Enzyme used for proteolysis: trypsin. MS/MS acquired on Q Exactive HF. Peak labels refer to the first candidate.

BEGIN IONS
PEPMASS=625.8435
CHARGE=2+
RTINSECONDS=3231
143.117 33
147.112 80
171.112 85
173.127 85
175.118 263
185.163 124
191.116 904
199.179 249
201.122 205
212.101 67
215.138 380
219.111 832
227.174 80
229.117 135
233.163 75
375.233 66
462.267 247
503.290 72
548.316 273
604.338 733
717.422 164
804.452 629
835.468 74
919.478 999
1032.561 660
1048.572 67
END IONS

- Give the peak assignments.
  m/z 173.127: int. SI-CO
m/z 175.118: y(1)
m/z 191.116: a(2)
m/z 201.122: int. SI
m/z 215.138: int. IT
m/z 219.111: b(2)
m/z 229.117: int. LD
m/z 375.233: y(3)
m/z 503.290: y(4)
m/z 604.338: y(5)
m/z 717.422: y(6)
m/z 804.452: y(7)
m/z 919.478: y(8)
m/z 1032.561: y(9)

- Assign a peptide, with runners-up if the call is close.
  AFLDSITQTVR (very high)

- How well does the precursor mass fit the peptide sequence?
  From the calculated m/z, 625.8406, an error of +4.6 ppm follows.

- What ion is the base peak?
  m/z 919.478: y(8), the last 8 residues (DSITQTVR), charge 1+.

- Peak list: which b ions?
  b2.